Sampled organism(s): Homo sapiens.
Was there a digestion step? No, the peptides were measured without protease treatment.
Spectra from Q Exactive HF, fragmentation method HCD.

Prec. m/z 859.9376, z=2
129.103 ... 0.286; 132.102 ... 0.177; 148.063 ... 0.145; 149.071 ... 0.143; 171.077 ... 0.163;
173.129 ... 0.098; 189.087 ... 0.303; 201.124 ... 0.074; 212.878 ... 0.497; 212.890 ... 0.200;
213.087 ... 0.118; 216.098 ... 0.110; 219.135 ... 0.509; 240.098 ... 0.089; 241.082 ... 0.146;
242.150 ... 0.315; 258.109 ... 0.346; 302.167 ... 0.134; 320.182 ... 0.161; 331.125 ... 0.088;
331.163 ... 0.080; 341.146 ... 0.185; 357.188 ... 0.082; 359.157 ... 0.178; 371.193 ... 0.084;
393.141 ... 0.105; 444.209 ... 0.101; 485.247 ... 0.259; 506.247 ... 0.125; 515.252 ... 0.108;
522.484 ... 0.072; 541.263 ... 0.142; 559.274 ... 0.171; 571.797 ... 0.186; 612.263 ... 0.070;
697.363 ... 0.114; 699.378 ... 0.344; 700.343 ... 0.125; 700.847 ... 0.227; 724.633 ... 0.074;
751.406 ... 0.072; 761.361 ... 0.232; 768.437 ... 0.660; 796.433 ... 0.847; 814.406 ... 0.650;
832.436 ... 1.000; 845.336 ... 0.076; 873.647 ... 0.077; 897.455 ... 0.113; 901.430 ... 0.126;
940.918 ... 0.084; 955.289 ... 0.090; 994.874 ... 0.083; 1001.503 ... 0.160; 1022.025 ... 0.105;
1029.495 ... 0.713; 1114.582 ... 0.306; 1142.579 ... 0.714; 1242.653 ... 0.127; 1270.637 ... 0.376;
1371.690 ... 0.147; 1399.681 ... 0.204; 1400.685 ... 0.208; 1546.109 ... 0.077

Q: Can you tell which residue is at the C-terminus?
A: L/I (leucine or isoleucine).

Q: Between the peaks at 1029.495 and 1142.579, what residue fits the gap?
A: The two peaks differ by 113.084; this matches leucine or isoleucine (L/I), residue mass 113.084.

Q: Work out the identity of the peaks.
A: y1 (132.102) | y2-H2O (201.124) | y2 (219.135) | y3-H2O (302.167) | y3 (320.182) | int DSQ (331.125) | int QET-H2O (341.146) | b3 (357.188) | int QET (359.157) | int IQE (371.193) | int LDSQ (444.209) | b4 (485.247) | b9-H2O++ (506.247) | b9++ (515.252) | y5-H2O (559.274) | b10++ (571.797) | b6 (699.378) | b12++ (700.343) | b7 (814.406) | b8 (901.430) | a9 (1001.503) | b9 (1029.495) | a10 (1114.582) | b10 (1142.579) | b11 (1270.637) | a12 (1371.690) | b12 (1399.681) | b12 13C (1400.685)

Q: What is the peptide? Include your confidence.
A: {"REAQTLDSQIQETSI": "99%"}